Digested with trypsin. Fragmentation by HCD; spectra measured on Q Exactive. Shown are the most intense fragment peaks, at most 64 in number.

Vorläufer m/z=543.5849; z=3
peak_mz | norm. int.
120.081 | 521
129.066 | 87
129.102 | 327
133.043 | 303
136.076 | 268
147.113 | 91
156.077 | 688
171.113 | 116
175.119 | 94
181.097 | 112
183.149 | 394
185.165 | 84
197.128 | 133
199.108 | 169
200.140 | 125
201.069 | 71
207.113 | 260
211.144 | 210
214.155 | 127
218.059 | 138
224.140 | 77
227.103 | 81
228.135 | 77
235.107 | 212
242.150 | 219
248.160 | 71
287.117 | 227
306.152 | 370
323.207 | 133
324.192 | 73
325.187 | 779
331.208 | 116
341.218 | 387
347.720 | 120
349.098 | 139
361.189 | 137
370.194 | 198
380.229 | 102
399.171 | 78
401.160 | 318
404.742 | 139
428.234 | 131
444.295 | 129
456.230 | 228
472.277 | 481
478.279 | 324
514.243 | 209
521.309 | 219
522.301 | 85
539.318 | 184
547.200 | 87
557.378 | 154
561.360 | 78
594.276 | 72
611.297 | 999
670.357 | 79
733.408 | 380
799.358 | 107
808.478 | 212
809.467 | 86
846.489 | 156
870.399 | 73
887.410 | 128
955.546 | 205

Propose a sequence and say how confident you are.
{"QLVPTMC(+57.02)GMPLNMH": "secure"}

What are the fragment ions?
156.077  y1
287.117  y2
401.160  y3
514.243  y4
611.297  y5
306.152  y5^2
799.358  y7
242.150  b2
341.218  b3
539.318  b5
670.357  b6
887.410  b8
594.276  y5-NH3
224.140  b2-H2O
323.207  b3-H2O
324.192  b3-NH3
521.309  b5-H2O
214.155  a2
325.187  internal PLN
349.098  internal MC(+57.02)G
456.230  internal MPLN
547.200  internal PTMC(+57.02)G
133.043  immonium C(cam)